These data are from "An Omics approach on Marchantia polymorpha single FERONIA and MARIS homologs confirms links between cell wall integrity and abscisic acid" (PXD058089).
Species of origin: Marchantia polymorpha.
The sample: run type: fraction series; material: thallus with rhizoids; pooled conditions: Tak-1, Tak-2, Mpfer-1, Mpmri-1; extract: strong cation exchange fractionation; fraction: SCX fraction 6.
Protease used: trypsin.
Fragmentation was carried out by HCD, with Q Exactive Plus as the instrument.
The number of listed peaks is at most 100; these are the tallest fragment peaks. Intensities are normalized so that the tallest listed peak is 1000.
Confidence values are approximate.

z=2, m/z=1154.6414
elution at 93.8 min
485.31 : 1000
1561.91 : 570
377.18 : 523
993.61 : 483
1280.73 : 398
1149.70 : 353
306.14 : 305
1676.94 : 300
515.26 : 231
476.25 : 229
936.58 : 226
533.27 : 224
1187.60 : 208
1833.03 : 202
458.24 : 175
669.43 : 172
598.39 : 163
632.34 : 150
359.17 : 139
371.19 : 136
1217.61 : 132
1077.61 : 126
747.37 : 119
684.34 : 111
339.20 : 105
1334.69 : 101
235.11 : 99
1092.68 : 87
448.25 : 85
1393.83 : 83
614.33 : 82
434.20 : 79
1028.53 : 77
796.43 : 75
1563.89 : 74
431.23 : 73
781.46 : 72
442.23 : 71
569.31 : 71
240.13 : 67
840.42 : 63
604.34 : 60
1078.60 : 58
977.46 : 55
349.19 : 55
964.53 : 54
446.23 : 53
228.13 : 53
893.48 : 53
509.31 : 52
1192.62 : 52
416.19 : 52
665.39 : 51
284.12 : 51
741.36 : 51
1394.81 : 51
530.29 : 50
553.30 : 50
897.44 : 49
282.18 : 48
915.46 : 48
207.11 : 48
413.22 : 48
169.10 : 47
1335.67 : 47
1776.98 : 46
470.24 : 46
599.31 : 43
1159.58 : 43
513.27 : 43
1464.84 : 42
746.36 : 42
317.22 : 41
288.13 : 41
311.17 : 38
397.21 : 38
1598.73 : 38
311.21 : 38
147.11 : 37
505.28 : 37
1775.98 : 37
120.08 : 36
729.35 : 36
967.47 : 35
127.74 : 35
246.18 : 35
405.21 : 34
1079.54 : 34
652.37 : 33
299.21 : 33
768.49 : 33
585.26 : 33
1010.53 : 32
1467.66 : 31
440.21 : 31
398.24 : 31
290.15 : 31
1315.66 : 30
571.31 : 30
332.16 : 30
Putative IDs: {"SFAAVGVDPAIMGVGPAVAIPAAVK": 0.99}
Modifications: none | Chemical formula: C106H174N26O29S | Calculated monoisotopic mass: 2307.2661 Da | Mass error: +0.9 ppm | Bond coverage: 20 of 24 | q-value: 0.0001 | Taxon: Marchantia polymorpha | Neutral mass: 2307.268 Da | Order not fixed by the main ion series: S1-F2, P9-A10, P16-A17, P21-A22
Explained peaks: {"120.08": "immonium F", "147.11": "y_1", "169.10": "internal-PA", "207.11": "a_2", "228.13": "internal-AVG", "235.11": "b_2", "240.13": "internal-PAA", "246.18": "y_2", "282.18": "internal-PAI", "284.12": "internal-DPA", "288.13": "b_3-H2O", "290.15": "internal-FAA", "299.21": "y_3-H2O", "306.14": "b_3", "311.17": "internal-GVGP", "317.22": "y_3", "339.20": "internal-PAVA", "349.19": "a_4", "359.17": "b_4-H2O", "371.19": "internal-VGVD", "377.18": "b_4", "397.21": "internal-DPAI", "413.22": "internal-PAIM", "448.25": "a_5", "458.24": "b_5-H2O", "470.24": "internal-PAIMG", "476.25": "b_5", "485.31": "y_5", "505.28": "a_6", "515.26": "b_6-H2O", "533.27": "b_6", "569.31": "internal-PAIMGV", "598.39": "y_6", "604.34": "a_7", "614.33": "b_7-H2O", "632.34": "b_7", "669.43": "y_7", "729.35": "b_8-H2O", "747.37": "b_8", "768.49": "y_8", "781.46": "y_17++", "897.44": "b_10-H2O", "915.46": "b_10", "936.58": "y_10", "993.61": "y_11", "1010.53": "b_11-H2O", "1092.68": "y_12", "1149.70": "y_13", "1159.58": "b_12", "1280.73": "y_14", "1393.83": "y_15", "1561.91": "y_17", "1676.94": "y_18", "1833.03": "y_20"}